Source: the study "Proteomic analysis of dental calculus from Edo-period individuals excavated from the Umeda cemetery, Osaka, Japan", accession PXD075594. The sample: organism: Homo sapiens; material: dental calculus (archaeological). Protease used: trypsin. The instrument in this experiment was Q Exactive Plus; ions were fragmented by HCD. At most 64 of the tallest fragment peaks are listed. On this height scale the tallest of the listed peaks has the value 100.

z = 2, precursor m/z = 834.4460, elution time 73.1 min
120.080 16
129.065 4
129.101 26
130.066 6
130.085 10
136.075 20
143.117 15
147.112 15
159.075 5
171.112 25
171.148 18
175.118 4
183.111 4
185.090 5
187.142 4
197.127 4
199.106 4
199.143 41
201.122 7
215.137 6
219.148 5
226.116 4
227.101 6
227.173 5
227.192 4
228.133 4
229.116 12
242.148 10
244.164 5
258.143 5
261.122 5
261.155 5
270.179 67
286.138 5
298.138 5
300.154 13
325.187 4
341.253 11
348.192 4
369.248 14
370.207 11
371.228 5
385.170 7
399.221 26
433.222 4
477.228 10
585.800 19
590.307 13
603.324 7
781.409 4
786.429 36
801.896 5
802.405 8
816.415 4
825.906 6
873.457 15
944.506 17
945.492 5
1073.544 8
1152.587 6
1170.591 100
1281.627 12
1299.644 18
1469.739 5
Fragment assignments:
1170.59 y12
270.18 b3
199.14 b2
786.43 y8
129.10 y1-H2O
399.22 internal VAVE
171.11 internal VA
585.80 y12 2+
171.15 a2
1299.64 y13
944.51 y10
873.46 y9
147.11 y1
143.12 internal VA-CO
369.25 b4
300.15 internal AVE
590.31 y6
1281.63 y13-H2O
229.12 internal VE
341.25 a4
130.09 y1-NH3
477.23 y5
1073.54 y11
201.12 internal LS
385.17 internal PEAS
227.10 internal EP
1152.59 y12-H2O
298.14 internal PEA
258.14 y2-H2O
1469.74 y15
185.09 internal SP
159.08 internal AS
199.11 internal EP-CO
183.11 internal LS-H2O
197.13 internal PV
What it could be:
#1 VVAVEPEASPVLSGGEK (confidence 99%)
Molecular formula: C73H122N18O26 | Monoisotopic mass: 1666.8778 Da | Precursor mass error: -0.2 ppm | Intensity explained: 77% | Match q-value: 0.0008 | Precursor neutral mass: 1666.877 Da